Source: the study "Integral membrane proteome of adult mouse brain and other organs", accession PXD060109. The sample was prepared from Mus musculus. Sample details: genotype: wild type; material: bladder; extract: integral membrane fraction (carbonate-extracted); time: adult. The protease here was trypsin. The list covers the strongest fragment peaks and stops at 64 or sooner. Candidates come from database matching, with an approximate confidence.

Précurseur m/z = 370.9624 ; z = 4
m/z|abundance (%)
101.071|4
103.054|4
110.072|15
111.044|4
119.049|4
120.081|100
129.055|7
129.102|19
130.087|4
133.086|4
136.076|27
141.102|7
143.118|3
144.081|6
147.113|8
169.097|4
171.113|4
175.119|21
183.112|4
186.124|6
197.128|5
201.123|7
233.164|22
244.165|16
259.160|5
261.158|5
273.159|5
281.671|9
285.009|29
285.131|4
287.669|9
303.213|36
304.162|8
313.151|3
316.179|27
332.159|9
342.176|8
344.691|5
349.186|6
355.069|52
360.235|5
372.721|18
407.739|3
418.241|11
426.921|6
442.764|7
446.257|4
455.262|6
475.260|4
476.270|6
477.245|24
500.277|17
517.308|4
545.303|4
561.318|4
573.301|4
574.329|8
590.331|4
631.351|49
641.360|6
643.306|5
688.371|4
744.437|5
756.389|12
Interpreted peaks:
101.071 imm Q
120.081 imm F
136.076 imm Y
143.118 int LG-CO
171.113 int LG
175.119 y1
233.164 int IF-CO
259.160 y4^2+
261.158 int IF
287.669 y5^2+
303.213 y2
316.179 y6^2+
332.159 b2-NH3
349.186 b2
372.721 y7^2+
418.241 y3
446.257 y8^2+
477.245 b3
500.277 y4-NH3
517.308 y4
573.301 b4-NH3
574.329 y5
590.331 b4
631.351 y6
744.437 y7
Candidate peptides: {"(cam)-YKQIFLGGVDKR": "45%", "YK(cam)QIFLGGVDKR": "25%", "something unlisted": "30%"}
Positional isomers that this scan does not fully resolve.